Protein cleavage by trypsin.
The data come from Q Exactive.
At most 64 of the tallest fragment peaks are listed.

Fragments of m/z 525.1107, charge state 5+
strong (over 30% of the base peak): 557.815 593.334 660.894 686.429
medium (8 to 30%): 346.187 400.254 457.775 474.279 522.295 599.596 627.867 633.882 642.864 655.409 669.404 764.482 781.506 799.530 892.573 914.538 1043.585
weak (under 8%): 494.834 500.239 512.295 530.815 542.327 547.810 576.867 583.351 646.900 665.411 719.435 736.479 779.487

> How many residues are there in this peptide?
Length: 24 residues.

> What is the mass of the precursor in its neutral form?
2620.517 Da, obtained as 5 × (m/z − 1.00728).

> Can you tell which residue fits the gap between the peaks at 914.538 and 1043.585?
The separation is 129.047, consistent with glutamate (E) at residue mass 129.043.

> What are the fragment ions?
346.187 is y3, 400.254 is y7++, 457.775 is y8++, 474.279 is y4, 522.295 is y9++, 557.815 is y10++, 576.867 is b10++, 593.334 is y11++, 633.882 is b11++, 642.864 is y12++, 660.894 is b12-NH3++, 665.411 is b6, 669.404 is b12++, 686.429 is y6, 736.479 is a7, 764.482 is b7, 892.573 is b8, 914.538 is y8, 1043.585 is y9

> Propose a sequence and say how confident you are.
LLARPNVKLFNAVAAEDLIVKGNR
ID confidence: almost certain

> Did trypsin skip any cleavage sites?
2 skipped, after K8 and K21.

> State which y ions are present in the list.
y3, y4, y6, y7, y8, y9, y10, y11 and y12.

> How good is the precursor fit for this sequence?
With a calculated m/z of 525.1108, the error comes to -0.2 ppm.